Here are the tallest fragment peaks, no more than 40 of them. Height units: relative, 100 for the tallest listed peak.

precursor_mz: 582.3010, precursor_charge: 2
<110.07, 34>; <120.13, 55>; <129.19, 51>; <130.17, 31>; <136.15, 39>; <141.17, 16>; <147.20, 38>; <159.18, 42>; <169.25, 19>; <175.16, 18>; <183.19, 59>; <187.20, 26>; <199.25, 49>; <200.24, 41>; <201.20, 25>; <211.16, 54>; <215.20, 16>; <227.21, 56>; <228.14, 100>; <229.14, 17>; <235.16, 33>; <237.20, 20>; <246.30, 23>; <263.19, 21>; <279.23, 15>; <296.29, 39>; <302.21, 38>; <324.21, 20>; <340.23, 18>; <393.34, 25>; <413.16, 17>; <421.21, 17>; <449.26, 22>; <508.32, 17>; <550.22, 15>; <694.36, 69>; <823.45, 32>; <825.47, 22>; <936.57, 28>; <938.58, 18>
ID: LNLEGEDFVK
P(correct): 0.99
Mods: none
Calculated monoisotopic mass: 1162.5870 Da
Precursor mass error: +0.4 ppm
Intensity explained: 40%
Backbone bonds with an ion: 7 of 9
Organism: Apis mellifera
Peak annotations:
<110.07, 34> [n/a]; <120.13, 55> [immonium F]; <129.19, 51> [y1-H2O]; <130.17, 31> [n/a]; <136.15, 39> [n/a]; <141.17, 16> [n/a]; <147.20, 38> [y1]; <159.18, 42> [n/a]; <169.25, 19> [n/a]; <175.16, 18> [n/a]; <183.19, 59> [n/a]; <187.20, 26> [n/a]; <199.25, 49> [n/a]; <200.24, 41> [n/a]; <201.20, 25> [n/a]; <211.16, 54> [b2-NH3]; <215.20, 16> [n/a]; <227.21, 56> [n/a]; <228.14, 100> [b2]; <229.14, 17> [n/a]; <235.16, 33> [n/a]; <237.20, 20> [n/a]; <246.30, 23> [y2]; <263.19, 21> [n/a]; <279.23, 15> [n/a]; <296.29, 39> [n/a]; <302.21, 38> [n/a]; <324.21, 20> [b3-NH3]; <340.23, 18> [n/a]; <393.34, 25> [y3]; <413.16, 17> [n/a]; <421.21, 17> [n/a]; <449.26, 22> [n/a]; <508.32, 17> [y4]; <550.22, 15> [n/a]; <694.36, 69> [y6]; <823.45, 32> [y7]; <825.47, 22> [n/a]; <936.57, 28> [y8]; <938.58, 18> [n/a]

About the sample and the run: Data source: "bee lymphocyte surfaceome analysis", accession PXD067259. In terms of species, the sample is from Apis mellifera. Experimental condition: material: hemocytes; extract: cell-surface tryptic shaving peptides. The digestion used trypsin. Recorded with HCD fragmentation (instrument: Orbitrap Exploris 240). Low-resolution MS/MS; allow 0.5 m/z on fragment masses.